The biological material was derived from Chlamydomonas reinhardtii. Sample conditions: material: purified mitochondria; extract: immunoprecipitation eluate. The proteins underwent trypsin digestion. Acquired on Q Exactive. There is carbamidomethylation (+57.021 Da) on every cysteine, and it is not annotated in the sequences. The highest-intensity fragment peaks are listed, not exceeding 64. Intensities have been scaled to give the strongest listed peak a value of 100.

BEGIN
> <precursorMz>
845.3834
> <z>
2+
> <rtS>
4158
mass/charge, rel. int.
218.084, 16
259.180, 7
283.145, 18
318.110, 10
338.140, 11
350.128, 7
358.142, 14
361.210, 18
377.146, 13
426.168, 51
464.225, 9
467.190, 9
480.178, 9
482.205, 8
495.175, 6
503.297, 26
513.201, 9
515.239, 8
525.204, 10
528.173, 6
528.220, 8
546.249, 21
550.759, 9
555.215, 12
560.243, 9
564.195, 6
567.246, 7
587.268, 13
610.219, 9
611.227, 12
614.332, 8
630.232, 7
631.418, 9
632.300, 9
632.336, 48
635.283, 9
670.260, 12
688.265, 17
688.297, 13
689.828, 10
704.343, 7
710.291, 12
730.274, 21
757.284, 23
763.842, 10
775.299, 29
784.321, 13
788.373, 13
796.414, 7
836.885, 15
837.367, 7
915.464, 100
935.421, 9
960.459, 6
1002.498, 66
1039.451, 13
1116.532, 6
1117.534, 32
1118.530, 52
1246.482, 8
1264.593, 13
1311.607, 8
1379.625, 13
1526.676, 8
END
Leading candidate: YFDFN[+0.9840]SPWETLNR - very strong, 99%
Theoretical neutral mass: 1688.7471 Da | Intensity explained: 49% | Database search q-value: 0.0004 | Order taken from the database: P7-W8, T10-R13
Ion assignments: 915.464 y7+ | 1002.498 y8+ | 426.168 b3+ | 632.336 y5+ | 1117.534 y9+ | 775.299 b6+ | 503.297 y4+ | 757.284 b6-H2O+ | 283.145 a2+ | 688.265 b5+ | 1379.625 y11+ | 1264.593 y10+ | 555.215 b4-H2O+ | 670.260 b5-H2O+ | 763.842 y12++ | 550.759 y9-NH3++ | 614.332 y5-H2O+ | 1526.676 y12+